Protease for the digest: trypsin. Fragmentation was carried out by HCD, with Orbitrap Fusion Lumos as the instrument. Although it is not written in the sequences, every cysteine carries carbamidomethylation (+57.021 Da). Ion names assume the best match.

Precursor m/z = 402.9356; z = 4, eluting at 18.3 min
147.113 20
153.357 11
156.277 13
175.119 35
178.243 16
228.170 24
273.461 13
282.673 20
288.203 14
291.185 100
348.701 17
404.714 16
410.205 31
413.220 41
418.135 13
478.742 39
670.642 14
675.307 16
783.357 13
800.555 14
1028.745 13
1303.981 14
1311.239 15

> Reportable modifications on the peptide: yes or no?
Yes, modified as follows: phosphorylation on S3.

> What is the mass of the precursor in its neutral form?
Neutral mass: 1607.713 Da; formula: (m/z − 1.00728) × 4.

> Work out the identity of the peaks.
y1 (175.12); b2 (228.17); y4-17^2 (282.67); y2 (288.20); y4^2 (291.19); y5^2 (348.70); y6^2 (413.22); y7^2 (478.74)

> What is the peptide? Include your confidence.
KVS(+79.97)EEMEDHRLR
How sure: 0.99
Other contenders: none close

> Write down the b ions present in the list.
b2.

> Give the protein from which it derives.
Intraflagellar transport protein 43 homolog (Ift43, Q9DA69), residues 75 to 86.